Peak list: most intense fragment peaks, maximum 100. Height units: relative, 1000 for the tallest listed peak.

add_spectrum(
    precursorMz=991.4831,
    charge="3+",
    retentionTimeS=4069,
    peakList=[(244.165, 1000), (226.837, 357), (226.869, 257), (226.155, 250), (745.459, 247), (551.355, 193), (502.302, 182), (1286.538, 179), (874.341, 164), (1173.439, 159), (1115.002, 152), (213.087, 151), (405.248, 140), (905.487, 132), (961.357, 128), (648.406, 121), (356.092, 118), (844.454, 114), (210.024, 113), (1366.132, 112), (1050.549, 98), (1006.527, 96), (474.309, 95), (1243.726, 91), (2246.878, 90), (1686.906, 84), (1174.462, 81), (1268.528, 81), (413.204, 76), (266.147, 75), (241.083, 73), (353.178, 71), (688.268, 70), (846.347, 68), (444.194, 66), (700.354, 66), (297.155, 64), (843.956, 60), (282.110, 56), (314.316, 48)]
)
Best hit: C[+39.9949]TEEGKWSPDLPVC[+57.0215]SPIKC[+57.0215]PPPPIPK
Chance of being right: 40%
Peak labels:
213.087	internal-PD
226.155	y(2)-H2O
244.165	y(2)
356.092	b(3)-H2O
405.248	internal-PPPI
413.204	internal-SPDL
444.194	internal-PVC[+57.0215]S
502.302	internal-PPPPI
551.355	y(5)
648.406	y(6)
688.268	b(6)
745.459	y(7)
843.956	y(15) 2+
844.454	y(15) 2+ 13C
846.347	a(7)
874.341	b(7)
905.487	y(8)
961.357	b(8)
1006.527	y(18) 2+
1173.439	b(10)
1243.726	y(11)
1268.528	b(11)-H2O
1286.538	b(11)
1686.906	y(15)

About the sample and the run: The sample analysed here came from Equus caballus. Digestion of the proteins employed trypsin. Ions fragmented via HCD.